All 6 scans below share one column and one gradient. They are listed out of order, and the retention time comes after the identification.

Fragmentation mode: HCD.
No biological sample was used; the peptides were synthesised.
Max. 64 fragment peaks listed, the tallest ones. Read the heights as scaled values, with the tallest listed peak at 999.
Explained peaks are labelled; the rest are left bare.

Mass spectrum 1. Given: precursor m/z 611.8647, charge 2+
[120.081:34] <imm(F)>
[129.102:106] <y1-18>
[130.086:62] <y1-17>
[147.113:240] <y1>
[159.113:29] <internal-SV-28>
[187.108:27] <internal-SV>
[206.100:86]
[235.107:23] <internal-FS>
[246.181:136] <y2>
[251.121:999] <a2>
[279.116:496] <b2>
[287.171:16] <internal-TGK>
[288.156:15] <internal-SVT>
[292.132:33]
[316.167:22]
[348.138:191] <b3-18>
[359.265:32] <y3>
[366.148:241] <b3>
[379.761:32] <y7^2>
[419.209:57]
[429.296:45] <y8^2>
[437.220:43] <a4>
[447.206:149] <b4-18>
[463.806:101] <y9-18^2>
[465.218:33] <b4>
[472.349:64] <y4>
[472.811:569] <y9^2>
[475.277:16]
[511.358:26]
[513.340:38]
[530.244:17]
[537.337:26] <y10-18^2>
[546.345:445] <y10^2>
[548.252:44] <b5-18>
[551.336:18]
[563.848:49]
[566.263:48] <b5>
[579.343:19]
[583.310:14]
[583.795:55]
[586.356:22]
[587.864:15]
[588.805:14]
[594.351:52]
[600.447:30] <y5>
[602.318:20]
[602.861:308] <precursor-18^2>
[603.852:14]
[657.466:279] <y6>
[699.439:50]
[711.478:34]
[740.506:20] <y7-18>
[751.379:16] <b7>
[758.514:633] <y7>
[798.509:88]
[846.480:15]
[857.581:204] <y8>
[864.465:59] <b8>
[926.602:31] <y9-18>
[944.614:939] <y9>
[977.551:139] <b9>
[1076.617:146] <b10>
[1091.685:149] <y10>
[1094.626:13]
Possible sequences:
#1 MFSVTGKLLVK	0.99
RT (min): 38.9

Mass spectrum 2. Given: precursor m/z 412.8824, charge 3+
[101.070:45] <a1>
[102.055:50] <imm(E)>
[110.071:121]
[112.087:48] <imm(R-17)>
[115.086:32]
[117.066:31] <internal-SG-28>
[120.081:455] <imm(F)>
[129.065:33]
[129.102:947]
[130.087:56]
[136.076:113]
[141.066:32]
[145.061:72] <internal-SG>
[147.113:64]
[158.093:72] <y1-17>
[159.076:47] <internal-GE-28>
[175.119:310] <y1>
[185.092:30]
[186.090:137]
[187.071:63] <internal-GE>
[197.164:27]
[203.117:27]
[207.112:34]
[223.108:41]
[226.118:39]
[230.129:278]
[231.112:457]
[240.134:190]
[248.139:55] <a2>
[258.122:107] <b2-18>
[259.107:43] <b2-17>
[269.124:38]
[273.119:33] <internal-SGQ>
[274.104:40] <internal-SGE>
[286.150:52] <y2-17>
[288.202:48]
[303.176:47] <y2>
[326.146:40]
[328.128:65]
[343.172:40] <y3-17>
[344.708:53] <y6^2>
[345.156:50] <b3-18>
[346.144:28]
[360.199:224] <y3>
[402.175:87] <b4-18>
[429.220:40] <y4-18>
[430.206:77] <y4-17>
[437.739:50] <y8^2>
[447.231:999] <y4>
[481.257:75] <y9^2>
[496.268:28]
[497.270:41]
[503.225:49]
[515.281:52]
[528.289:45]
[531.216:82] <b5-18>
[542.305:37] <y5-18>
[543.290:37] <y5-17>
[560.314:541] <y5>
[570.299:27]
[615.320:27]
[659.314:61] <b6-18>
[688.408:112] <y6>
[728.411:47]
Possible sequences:
#1 QFSGEKISGQR	0.99
RT (min): 17.1

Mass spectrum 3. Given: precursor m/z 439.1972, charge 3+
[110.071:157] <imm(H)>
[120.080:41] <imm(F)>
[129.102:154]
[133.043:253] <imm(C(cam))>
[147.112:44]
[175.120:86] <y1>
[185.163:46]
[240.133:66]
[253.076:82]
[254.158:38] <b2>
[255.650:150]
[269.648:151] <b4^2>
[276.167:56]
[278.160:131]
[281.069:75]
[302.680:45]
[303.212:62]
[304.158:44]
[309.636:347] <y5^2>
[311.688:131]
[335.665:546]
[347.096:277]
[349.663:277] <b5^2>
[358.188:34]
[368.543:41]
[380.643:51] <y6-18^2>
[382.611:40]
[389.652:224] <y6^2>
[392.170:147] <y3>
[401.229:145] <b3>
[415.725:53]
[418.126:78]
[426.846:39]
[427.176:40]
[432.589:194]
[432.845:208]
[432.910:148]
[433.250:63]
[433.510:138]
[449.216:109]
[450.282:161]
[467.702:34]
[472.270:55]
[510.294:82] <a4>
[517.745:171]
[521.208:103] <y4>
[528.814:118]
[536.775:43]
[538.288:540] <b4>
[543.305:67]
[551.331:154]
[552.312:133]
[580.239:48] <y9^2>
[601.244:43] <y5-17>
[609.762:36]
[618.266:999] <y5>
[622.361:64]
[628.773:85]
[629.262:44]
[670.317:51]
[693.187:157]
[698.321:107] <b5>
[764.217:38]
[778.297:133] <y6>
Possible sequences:
#1 RPFHC[Carbamidomethyl]PEC[Carbamidomethyl]GR	0.99
RT (min): 13.1

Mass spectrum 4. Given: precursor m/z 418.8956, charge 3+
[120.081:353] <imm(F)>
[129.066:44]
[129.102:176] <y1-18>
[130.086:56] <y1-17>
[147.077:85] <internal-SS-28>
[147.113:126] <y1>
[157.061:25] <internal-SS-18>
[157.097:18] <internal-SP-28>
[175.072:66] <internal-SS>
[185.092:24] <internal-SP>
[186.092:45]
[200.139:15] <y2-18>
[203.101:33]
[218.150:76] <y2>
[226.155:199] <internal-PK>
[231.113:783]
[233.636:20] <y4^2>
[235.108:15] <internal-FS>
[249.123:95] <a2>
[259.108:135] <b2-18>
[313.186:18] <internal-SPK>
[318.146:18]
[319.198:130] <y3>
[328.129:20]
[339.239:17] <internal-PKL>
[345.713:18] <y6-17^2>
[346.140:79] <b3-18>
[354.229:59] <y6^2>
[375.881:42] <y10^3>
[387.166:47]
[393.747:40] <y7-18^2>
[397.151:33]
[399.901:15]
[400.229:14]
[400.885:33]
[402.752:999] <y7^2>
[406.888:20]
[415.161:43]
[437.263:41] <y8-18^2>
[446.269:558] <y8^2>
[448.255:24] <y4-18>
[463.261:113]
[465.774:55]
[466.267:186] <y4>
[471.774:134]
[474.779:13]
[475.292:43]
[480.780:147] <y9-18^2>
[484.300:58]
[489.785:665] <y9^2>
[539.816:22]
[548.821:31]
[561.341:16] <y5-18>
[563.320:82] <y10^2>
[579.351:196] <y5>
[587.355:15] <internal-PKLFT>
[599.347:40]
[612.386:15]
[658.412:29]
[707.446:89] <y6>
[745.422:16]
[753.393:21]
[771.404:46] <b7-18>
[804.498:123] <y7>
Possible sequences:
#1 EFSSPKLFTAK	0.99
RT (min): 33.3

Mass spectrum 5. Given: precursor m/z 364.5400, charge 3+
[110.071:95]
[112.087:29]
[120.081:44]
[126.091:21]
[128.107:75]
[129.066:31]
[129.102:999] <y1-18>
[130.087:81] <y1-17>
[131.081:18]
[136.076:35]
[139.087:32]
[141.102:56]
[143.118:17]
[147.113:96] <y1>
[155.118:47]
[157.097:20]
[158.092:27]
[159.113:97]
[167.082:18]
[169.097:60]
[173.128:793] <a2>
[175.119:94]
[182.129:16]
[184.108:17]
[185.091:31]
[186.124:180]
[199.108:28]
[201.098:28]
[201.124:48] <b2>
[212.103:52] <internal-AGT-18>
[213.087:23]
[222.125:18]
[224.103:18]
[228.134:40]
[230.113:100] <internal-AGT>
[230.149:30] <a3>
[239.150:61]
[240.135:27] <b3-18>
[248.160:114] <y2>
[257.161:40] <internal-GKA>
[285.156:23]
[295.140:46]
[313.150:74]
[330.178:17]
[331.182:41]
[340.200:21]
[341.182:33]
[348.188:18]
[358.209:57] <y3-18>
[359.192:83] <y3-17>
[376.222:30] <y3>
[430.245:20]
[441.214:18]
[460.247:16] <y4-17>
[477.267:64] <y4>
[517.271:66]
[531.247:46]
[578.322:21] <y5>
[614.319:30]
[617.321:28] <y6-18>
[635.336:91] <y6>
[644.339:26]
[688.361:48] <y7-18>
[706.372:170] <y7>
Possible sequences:
#1 SLGKAGTTQTK	0.99
RT (min): 17.4

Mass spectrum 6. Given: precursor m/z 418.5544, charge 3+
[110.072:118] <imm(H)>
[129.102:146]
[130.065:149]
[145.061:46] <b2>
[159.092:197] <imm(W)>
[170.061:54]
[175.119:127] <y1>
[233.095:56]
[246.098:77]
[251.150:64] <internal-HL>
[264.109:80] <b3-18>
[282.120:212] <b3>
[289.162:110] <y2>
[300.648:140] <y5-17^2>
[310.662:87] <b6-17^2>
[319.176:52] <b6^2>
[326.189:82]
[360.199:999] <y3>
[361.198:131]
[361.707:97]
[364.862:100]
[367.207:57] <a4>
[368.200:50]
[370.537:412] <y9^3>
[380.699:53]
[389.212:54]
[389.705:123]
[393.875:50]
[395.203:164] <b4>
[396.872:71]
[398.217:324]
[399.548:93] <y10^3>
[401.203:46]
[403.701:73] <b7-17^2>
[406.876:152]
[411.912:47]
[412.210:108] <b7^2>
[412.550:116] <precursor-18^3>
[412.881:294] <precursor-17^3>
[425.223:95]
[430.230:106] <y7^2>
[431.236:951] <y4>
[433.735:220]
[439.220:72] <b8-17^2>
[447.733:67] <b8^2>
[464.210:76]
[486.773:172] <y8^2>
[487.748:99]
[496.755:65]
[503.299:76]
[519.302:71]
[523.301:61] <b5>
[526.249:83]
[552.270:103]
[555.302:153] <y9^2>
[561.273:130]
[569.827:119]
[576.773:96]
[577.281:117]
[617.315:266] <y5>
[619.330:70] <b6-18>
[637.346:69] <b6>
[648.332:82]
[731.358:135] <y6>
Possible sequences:
#1 GSHLKNWAANR	0.99
RT (min): 15.5